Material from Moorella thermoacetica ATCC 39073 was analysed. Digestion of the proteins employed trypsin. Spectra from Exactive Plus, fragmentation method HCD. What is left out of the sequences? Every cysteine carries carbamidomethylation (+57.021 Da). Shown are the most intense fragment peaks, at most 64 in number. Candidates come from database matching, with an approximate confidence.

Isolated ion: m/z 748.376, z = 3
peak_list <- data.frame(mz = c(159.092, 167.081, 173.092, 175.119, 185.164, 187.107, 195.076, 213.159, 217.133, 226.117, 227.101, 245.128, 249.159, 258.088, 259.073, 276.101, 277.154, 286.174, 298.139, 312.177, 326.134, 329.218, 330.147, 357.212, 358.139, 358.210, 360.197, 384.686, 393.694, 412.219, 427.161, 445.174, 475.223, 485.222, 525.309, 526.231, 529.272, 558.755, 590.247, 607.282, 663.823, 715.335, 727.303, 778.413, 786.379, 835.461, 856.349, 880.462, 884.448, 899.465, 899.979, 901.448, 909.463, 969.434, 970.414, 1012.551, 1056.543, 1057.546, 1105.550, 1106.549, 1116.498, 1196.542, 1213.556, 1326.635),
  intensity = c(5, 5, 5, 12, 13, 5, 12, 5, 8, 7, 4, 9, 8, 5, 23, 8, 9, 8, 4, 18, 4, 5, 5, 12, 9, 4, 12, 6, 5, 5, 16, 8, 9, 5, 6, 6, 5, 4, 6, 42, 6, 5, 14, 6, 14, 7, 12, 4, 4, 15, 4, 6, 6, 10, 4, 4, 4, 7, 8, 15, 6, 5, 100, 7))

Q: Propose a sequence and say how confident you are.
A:
  QM(+15.99)VSVATALIPFLEHDDANR: firm, 99%

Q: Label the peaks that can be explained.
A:
- internal AT, 173.092
- y1, 175.119
- internal VS, 187.107
- internal PF-CO, 217.133
- internal PF, 245.128
- b2-H2O, 258.088
- b2-NH3, 259.073
- b2, 276.101
- internal VSV, 286.174
- internal VSVA, 357.212
- b3-NH3, 358.139
- internal IPF, 358.210
- y3, 360.197
- b4-NH3, 445.174
- y4, 475.223
- y8++, 485.222
- y9++, 558.755
- y5, 590.247
- y10++, 607.282
- y11++, 663.823
- b7-H2O, 715.335
- y6, 727.303
- b8-H2O, 786.379
- y7, 856.349
- b9-H2O, 899.465
- y8, 969.434
- b10-H2O, 1012.551
- y9, 1116.498
- y10-NH3, 1196.542
- y10, 1213.556
- y11, 1326.635

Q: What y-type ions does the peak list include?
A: y1, y3, y4, y5, y6, y7, y8, y9, y10 and y11.

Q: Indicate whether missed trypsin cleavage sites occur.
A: No missed cleavages.

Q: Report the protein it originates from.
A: DNA-directed RNA polymerase subunit beta (rpoB, Q2RFN9), residues 537 to 556 (not unique: other genes encoding it, 1).

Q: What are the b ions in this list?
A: b2.